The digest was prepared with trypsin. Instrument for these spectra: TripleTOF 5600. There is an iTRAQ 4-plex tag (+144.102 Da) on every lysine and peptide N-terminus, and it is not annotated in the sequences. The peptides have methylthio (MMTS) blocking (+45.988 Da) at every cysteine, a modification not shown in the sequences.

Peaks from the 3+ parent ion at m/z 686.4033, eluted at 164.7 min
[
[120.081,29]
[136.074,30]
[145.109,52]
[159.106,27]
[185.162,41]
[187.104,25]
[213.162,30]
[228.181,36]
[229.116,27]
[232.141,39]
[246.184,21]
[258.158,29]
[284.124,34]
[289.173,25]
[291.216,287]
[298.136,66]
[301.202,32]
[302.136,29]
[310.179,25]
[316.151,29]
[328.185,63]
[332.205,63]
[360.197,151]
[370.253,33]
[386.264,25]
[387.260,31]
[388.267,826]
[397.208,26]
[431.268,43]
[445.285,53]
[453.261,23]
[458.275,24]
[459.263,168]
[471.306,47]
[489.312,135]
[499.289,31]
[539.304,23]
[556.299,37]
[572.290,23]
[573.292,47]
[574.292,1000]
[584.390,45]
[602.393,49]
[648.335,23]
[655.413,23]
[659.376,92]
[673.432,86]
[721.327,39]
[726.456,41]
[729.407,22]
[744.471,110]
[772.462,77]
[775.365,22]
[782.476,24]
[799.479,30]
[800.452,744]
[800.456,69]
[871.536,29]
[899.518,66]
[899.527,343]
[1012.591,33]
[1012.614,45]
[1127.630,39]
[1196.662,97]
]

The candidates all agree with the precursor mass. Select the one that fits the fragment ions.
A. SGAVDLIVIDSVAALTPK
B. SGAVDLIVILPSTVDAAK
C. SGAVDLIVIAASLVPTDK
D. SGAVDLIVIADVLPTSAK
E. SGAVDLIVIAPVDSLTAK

A (SGAVDLIVIDSVAALTPK). Matched b and y fragment ions: 14 for A, 8 for B, 8 for C, 8 for D and 9 for E.

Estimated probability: 99%
What each peak is:
291.22	y1
388.27	y2
489.31	y3
602.39	y4
673.43	y5
744.47	y6
232.14	b1
360.20	b3
459.26	b4
574.29	b5
800.46	b7
899.53	b8
1012.61	b9
1127.63	b10
370.25	y2-H2O
471.31	y3-H2O
584.39	y4-H2O
655.41	y5-H2O
726.46	y6-H2O
1196.66	b11-H2O
332.21	a3
431.27	a4
772.46	a7
871.54	a8
229.12	int(DL)
298.14	int(IDS-H2O)
316.15	int(IDS)
328.19	int(VDL)
145.11	tag ion